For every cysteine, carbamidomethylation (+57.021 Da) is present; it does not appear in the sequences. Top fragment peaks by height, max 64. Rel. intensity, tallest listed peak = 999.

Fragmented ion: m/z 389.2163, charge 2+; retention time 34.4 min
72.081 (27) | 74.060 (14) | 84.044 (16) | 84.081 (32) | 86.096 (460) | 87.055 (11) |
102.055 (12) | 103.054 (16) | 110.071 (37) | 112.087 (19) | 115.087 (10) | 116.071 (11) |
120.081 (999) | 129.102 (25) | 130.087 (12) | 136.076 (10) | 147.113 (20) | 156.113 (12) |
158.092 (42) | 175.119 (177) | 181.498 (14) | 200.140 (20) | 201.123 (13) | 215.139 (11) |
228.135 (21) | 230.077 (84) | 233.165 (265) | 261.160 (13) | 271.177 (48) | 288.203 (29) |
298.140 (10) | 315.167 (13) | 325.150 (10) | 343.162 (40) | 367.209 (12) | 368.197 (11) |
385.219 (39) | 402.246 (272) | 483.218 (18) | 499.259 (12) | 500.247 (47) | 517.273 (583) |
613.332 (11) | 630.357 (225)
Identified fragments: 120.081 [imm F], 517.273 [y5], 86.096 [imm L/I], 402.246 [y4], 233.165 [a2], 630.357 [y6], 175.119 [y1], 230.077 [DGG internal], 271.177 [y2-17], 500.247 [y5-17], 158.092 [y1-17], 343.162 [IDGG internal], 385.219 [y4-17], 288.203 [y2], 228.135 [GGL internal], 112.087 [imm R-17], 261.160 [b2], 499.259 [y5-18], 613.332 [y6-17]
Putative peptide: FIDGGLR 99%
Theoretical neutral mass: 776.4181 Da; Share of listed intensity explained: 90%; Cleavages seen: 5 of 6; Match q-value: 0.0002; Protein: RNA pseudouridine synthase superfamily protein (TGME49_306660, S8EVM2); Protein positions: 4315-4321; Taxon: Toxoplasma gondii; Observed mass: 776.418 Da; Residues the ladder does not order: none

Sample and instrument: In terms of species, the sample is from Toxoplasma gondii ME49. Bead-bound proteins boiled in reducing buffer, partly separated on 12% Bis-Tris gel, Coomassie-stained, excised, reduced, alkylated, trypsin-digested in gel; 2 h C18 nanoLC on Orbitrap Eclipse, data-dependent HCD MS2. Recorded for this sample: strain: ME49; extract: in-gel tryptic digest. Cleaved with trypsin. Mass spectrometer used: Orbitrap Eclipse.